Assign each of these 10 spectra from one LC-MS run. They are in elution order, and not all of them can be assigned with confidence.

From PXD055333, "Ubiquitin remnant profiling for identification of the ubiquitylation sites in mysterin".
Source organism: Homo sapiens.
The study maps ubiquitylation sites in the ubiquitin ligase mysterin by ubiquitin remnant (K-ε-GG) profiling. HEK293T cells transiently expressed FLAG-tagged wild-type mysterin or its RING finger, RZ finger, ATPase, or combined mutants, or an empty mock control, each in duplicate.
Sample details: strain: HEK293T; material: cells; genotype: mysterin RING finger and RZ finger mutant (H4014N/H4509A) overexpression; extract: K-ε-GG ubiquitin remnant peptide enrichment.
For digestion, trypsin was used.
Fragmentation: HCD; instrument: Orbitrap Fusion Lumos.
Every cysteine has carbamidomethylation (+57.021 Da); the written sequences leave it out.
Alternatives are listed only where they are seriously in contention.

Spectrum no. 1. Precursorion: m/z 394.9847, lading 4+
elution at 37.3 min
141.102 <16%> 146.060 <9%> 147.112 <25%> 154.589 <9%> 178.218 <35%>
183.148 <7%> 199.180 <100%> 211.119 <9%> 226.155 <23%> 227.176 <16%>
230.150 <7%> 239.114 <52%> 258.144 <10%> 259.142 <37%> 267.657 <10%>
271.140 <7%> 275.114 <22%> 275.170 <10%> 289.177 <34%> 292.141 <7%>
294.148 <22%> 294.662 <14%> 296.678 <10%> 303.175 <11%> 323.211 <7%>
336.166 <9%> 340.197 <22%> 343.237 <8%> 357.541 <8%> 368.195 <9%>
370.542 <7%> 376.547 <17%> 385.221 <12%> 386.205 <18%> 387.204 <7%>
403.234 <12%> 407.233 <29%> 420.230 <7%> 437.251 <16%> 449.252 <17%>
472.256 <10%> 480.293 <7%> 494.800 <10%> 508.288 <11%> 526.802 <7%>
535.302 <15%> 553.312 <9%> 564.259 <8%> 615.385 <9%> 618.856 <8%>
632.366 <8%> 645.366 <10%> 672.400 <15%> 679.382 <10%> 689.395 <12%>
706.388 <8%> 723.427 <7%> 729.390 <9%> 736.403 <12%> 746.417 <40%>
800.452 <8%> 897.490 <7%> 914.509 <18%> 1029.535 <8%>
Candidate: LLPPKNPATK[GG]QQK
How sure: confident, 98%
Error: +0.0 ppm | Precursor neutral mass: 1575.910 Da | Residues the ladder does not order: P3-N6, P7-A8
Explained peaks:
y1 147.112
a2 199.180
b2 227.176
y2-17 258.144
y2 275.170
b6-18^2+ 323.211
internal-PKN 340.197
y3-18 385.221
y3-17 386.205
y3 403.234
internal-PPKN 437.251
internal-TK[GG]Q 472.256
internal-PKNPA 508.288
y4 645.366
y12-18^2+ 723.427
y5-17 729.390
y5 746.417
y7-17 897.490
y7 914.509

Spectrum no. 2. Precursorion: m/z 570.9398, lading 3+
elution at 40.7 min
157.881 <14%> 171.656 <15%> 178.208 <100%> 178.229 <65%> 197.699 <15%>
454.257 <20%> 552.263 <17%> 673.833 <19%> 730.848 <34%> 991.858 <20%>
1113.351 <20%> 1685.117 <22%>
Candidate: SYNK[GG]DLESAEERR
How sure: tentative, 60%
Precursor neutral mass: 1709.798 Da
Explained peaks:
y10^2+ 673.833
y11^2+ 730.848

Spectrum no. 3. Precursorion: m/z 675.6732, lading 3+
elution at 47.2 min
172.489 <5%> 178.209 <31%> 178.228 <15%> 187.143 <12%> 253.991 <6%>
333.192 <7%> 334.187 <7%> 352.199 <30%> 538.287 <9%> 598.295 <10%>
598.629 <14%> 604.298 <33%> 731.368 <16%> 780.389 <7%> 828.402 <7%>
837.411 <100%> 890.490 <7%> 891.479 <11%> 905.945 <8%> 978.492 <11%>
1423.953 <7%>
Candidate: TLHPDLGTDK[GG]DKEQWK
How sure: tentative, 50%
Other possibilities: TLHPDLGTDKDK[GG]EQWK - doubtful, 35%
Too few site-determining ions to place the modification firmly.
Precursor neutral mass: 2023.998 Da
Explained peaks (top candidate):
a2 187.143
y2 333.192
b3-18 334.187
b3 352.199
y7^2+ 538.287
y14^3+ 604.298
y11^2+ 731.368
y13-18^2+ 828.402
y13^2+ 837.411
y14^2+ 905.945

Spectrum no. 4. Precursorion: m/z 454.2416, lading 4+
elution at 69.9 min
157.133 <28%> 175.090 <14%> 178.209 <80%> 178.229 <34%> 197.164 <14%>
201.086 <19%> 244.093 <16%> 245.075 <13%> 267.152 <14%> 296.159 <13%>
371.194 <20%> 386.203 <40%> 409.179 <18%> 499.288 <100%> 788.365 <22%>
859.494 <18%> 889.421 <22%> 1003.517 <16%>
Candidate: KQELLEALTK[GG]HFQD
How sure: fairly confident, 90%
Error: +0.2 ppm | Precursor neutral mass: 1812.937 Da | Residues the ladder does not order: K1-E3, L5-L8, K10-H11, F12-D14
Explained peaks:
internal-EA 201.086
y2-18 244.093
y2-17 245.075
internal-QEL 371.194
b3 386.203
y3 409.179
b4 499.288
y5 788.365
y6 889.421

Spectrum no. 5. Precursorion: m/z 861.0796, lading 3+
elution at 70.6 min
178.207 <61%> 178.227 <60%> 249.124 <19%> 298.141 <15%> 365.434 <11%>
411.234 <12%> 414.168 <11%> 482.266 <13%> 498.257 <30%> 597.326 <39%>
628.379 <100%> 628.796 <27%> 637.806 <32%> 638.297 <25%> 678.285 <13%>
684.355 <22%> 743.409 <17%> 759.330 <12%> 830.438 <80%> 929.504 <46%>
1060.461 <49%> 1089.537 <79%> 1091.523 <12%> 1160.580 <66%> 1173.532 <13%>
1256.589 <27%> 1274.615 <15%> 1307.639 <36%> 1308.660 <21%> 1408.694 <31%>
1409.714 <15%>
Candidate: TPAEVVSTCDITFACVSDPK[GG]AAK
How sure: fairly confident, 95%
Error: -1.2 ppm | Precursor neutral mass: 2580.217 Da | Residues the ladder does not order: T1-V5, T8-D10, P19-K23
Explained peaks:
internal-TF 249.124
internal-PAE 298.141
internal-PK[GG]A 411.234
b5 498.257
b6 597.326
y5 628.379
b7 684.355
y6 743.409
y7 830.438
y8 929.504
b10 1060.461
y9 1089.537
y10 1160.580
b11 1173.532
b12-18 1256.589
b12 1274.615
y11 1307.639
y12 1408.694

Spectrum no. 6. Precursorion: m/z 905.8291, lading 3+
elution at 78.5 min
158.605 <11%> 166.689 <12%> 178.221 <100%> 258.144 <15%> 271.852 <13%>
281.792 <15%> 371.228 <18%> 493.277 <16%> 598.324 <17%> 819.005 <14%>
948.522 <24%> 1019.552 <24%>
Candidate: ISGIILK[GG]TGESQNQLAVDQIAFQK
How sure: tentative, 60%
Precursor neutral mass: 2714.465 Da
Explained peaks:
b3 258.144
b4 371.228
y4 493.277
y8 948.522
y9 1019.552

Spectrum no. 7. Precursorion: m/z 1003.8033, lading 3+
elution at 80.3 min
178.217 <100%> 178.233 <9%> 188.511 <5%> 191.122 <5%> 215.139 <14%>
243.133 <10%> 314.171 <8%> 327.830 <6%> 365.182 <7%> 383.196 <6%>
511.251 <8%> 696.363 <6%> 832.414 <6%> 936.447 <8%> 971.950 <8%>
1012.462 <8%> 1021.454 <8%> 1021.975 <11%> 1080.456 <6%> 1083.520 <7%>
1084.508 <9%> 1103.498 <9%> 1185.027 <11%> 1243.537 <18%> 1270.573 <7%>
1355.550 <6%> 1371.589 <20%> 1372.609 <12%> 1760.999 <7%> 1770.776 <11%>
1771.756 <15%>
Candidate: ELASAGLYYTGIGDQVQCFCCGGK[GG]LK
How sure: fairly confident, 90%
Error: +1.7 ppm | Precursor neutral mass: 3008.388 Da | Residues the ladder does not order: E1-L2, S4-Y9, T10-I12, G13-V16, C20-K26
Explained peaks:
a2 215.139
b2 243.133
b3 314.171
b4-18 383.196
b6-18 511.251
y7 936.447
y17-18^2+ 1012.462
y17^2+ 1021.454
y8 1083.520
y9 1243.537
y10 1371.589
y14 1770.776

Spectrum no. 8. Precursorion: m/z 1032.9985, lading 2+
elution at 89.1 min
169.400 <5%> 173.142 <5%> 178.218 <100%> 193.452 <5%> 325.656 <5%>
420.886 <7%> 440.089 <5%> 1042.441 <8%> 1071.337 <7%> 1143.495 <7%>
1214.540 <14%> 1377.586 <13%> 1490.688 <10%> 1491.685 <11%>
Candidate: AASVFVLYATSCANNFAMK
How sure: fairly confident, 90%
Error: +0.8 ppm | Precursor neutral mass: 2063.982 Da | Residues the ladder does not order: A1-V6, S11-K19
Explained peaks:
y9 1042.441
y10 1143.495
y11 1214.540
y12 1377.586
y13 1490.688
y13 isotope 1491.685

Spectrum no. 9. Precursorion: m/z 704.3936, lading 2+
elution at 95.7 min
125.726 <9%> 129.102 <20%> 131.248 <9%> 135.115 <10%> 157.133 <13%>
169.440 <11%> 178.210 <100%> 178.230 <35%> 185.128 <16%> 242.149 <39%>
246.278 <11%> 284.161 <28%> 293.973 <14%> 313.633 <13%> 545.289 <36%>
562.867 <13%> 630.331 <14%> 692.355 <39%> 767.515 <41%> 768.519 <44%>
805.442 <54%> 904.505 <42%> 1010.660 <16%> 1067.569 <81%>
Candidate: ALGVYVLFPCLR
How sure: confident, 99%
Error: -1.3 ppm | Precursor neutral mass: 1406.773 Da | Residues the ladder does not order: A1-L2, P9-R12
Explained peaks:
a2 157.133
b2 185.128
b3 242.149
y4 545.289
y5 692.355
y6 805.442
y7 904.505
y8 1067.569

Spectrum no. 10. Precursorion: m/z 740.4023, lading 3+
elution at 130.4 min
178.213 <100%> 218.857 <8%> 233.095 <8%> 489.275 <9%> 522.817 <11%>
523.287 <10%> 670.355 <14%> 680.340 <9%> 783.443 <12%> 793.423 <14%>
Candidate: HNLSEVLLATMNILFTQFK
How sure: fairly confident, 90%
Error: +1.4 ppm | Precursor neutral mass: 2218.185 Da | Residues the ladder does not order: H1-V6, L8-A9, T10-I13, T16-K19
Explained peaks:
b9^2+ 489.275
y4 523.287
y5 670.355
b6 680.340
y6 783.443
b7 793.423